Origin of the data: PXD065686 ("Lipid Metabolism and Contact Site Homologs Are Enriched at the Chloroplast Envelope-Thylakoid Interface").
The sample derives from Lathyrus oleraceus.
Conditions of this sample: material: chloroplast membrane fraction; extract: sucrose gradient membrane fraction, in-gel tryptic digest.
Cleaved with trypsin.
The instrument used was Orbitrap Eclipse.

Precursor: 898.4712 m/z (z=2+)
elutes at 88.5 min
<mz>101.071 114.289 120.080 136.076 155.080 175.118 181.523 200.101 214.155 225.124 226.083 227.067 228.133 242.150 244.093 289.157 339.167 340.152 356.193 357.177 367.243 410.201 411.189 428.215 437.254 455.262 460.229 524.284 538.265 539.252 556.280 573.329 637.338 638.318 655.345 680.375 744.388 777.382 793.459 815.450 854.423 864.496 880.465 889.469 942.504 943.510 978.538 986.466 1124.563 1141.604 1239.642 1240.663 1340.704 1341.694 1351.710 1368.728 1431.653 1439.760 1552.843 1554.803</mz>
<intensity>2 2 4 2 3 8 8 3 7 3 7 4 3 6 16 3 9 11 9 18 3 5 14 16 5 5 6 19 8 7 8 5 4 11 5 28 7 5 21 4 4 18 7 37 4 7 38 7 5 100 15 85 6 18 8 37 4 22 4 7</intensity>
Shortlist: {"QDLAQVYNALGVSYVR": "99%"}
Modified residues: none
Molecular formula: C80H126N22O25
Mass error: +0.8 ppm
Explained intensity: 82%
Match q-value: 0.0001
Protein match: Tetratricopeptide repeat domain-containing protein pyg7 (KIW84_065046, A0A9D5A6Y0)
Residues: 224-239
Residues the ladder does not order: Q1-D2, G11-V12, Y14-V15
Interpreted peaks: 101.071: a1 | 136.076: Y immonium | 175.118: y1 | 226.083: b2-H2O | 227.067: b2-NH3 | 228.133: internal QV | 242.150: internal ALG | 244.093: b2 | 339.167: b3-H2O | 340.152: b3-NH3 | 356.193: internal NALG | 357.177: b3 | 410.201: b4-H2O | 411.189: b4-NH3 | 428.215: b4 | 437.254: y3 | 524.284: y4 | 538.265: b5-H2O | 539.252: b5-NH3 | 637.338: b6-H2O | 638.318: b6-NH3 | 655.345: b6 | 680.375: y6 | 793.459: y7 | 864.496: y8 | 889.469: p-H2O++ | 978.538: y9 | 986.466: b9-NH3 | 1141.604: y10 | 1240.663: y11 | 1341.694: b13-H2O | 1351.710: y12-NH3 | 1368.728: y12 | 1439.760: y13 | 1552.843: y14